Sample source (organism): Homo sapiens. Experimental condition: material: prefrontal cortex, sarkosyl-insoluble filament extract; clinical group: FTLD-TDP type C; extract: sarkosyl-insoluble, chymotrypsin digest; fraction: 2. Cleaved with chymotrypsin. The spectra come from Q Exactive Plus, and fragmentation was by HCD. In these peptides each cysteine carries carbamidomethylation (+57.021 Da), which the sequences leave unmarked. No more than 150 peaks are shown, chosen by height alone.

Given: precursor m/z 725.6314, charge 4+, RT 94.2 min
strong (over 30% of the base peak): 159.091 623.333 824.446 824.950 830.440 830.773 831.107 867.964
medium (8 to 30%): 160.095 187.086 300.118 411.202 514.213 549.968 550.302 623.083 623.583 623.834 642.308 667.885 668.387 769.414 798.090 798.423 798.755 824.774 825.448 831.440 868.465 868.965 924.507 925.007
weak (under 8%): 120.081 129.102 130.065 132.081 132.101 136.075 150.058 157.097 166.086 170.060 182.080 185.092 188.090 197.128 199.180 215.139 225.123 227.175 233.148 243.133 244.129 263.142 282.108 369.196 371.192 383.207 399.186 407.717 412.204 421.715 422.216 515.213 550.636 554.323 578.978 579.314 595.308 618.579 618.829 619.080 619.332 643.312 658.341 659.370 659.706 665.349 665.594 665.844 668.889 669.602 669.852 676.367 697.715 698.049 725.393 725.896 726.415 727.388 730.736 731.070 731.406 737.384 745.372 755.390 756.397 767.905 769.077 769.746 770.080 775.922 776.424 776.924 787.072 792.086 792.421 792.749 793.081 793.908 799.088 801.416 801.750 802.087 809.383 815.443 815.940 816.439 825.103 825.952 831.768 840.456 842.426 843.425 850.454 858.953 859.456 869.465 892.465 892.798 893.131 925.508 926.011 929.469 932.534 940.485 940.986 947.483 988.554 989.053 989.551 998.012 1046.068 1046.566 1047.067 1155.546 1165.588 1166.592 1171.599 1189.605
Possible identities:
1. (-17.03)-QLWPSDVDKLSPTDNLPRGSRAHITL | very strong
Mods: cyclisation to pyroglutamate on the N-terminus
Elemental formula: C128H203N37O40
Calculated monoisotopic mass: 2898.4988 Da
Share of listed intensity explained: 83%
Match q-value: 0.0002
Protein: 2',3'-cyclic-nucleotide 3'-phosphodiesterase (CNP, P09543)
Measured neutral mass: 2898.496 Da
Order taken from the database: Q1-L2, T13-D14, N15-R21, A22-I24
Peak identities:
- y1, 132.10
- y2, 233.15
- y5, 554.32
- y12²⁺, 667.89
- y14²⁺, 775.92
- y15²⁺, 824.45
- y15³⁺, 549.97
- y16²⁺, 867.96
- y16³⁺, 578.98
- y17²⁺, 924.51
- y18²⁺, 988.55
- y18³⁺, 659.37
- y19²⁺, 1046.07
- y19³⁺, 697.72
- y20³⁺, 730.74
- y21³⁺, 769.08
- y22³⁺, 798.09
- y23³⁺, 830.44
- y23⁴⁺, 623.08
- y24³⁺, 892.47
- y24⁴⁺, 669.60
- b2, 225.12
- b3, 411.20
- b7, 809.38
- b10, 1165.59
- y2-H2O, 215.14
- y15-H2O²⁺, 815.44
- y15-NH3²⁺, 815.94
- y16-H2O²⁺, 858.95
- y16-NH3²⁺, 859.46
- a2, 197.13
- a3, 383.21
- internal PS-CO, 157.10
- internal PS, 185.09
- internal DK, 244.13
- internal PSD-H2O, 282.11
- internal PSD, 300.12
- internal PSDV, 399.19
- internal PSDVD, 514.21
- internal PSDVDK, 642.31
- immonium W, 159.09
- immonium W M+1, 160.10
- b3 M+1, 412.20
- internal PSDVD M+1, 515.21
- y15³⁺ M+1, 550.30
- y15³⁺ M+2, 550.64
- y16³⁺ M+1, 579.31
- y23⁴⁺ M+1, 623.33
- y23⁴⁺ M+2, 623.58
- y23⁴⁺ M+3, 623.83
- internal PSDVDK M+1, 643.31
- y18³⁺ M+1, 659.71
- y12²⁺ M+1, 668.39
- y12²⁺ M+2, 668.89
- y24⁴⁺ M+1, 669.85
- y19³⁺ M+1, 698.05
- y20³⁺ M+1, 731.07
- y20³⁺ M+2, 731.41
- y21³⁺ M+1, 769.41
- y21³⁺ M+2, 769.75
- y21³⁺ M+3, 770.08
- y14²⁺ M+1, 776.42
- y14²⁺ M+2, 776.92
- y22³⁺ M+1, 798.42
- y22³⁺ M+2, 798.76
- y22³⁺ M+3, 799.09
- y15-NH3²⁺ M+1, 816.44
- y15²⁺ M+1, 824.95
- y15²⁺ M+2, 825.45
- y15²⁺ M+3, 825.95
- y23³⁺ M+1, 830.77
- y23³⁺ M+2, 831.11
- y23³⁺ M+3, 831.44
- y16²⁺ M+1, 868.47
- y16²⁺ M+2, 868.97
- y16²⁺ M+3, 869.47
- y24³⁺ M+1, 892.80
- y24³⁺ M+2, 893.13
- y17²⁺ M+1, 925.01
- y17²⁺ M+2, 925.51
- y17²⁺ M+3, 926.01
- y18²⁺ M+1, 989.05
- y18²⁺ M+2, 989.55
- y19²⁺ M+1, 1046.57
- y19²⁺ M+2, 1047.07
- b10 M+1, 1166.59